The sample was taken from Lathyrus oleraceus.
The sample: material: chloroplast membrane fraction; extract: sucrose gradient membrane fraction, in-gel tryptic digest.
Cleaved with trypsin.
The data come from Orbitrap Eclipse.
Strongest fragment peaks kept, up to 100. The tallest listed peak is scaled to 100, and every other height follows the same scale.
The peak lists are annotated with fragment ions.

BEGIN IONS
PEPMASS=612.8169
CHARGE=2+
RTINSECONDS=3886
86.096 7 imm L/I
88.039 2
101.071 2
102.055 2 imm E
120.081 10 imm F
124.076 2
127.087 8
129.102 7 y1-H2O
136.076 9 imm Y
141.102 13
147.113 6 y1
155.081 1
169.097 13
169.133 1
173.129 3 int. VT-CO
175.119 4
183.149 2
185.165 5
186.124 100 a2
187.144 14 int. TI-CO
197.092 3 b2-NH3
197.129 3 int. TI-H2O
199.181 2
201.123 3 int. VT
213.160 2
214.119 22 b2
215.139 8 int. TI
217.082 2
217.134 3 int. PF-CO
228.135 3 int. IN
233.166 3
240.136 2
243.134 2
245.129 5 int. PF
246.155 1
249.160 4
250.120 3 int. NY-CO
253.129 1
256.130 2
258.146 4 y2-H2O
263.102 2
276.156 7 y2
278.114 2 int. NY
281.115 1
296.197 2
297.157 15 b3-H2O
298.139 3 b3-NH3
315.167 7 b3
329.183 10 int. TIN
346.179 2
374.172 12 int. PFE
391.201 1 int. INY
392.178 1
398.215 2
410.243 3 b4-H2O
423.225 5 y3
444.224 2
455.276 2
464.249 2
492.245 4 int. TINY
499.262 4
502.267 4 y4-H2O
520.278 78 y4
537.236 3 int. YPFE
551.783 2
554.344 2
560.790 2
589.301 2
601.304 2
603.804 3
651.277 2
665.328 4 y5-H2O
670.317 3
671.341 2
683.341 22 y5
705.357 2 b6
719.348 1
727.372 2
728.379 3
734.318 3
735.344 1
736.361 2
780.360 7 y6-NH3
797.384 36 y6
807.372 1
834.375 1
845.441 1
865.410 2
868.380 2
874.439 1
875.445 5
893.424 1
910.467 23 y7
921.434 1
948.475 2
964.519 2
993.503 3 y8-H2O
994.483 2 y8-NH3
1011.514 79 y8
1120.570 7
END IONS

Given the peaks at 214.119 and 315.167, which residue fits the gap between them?
It works out to 101.048, which fits threonine (T) (residue mass 101.048).

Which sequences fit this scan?
NVTINYPFEK
Certainty: 0.99

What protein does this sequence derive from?
4Fe-4S ferredoxin-type domain-containing protein (KIW84_046175, A0A9D5AST5, Pisum sativum), residues 91 to 100.

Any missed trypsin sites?
The peptide contains none.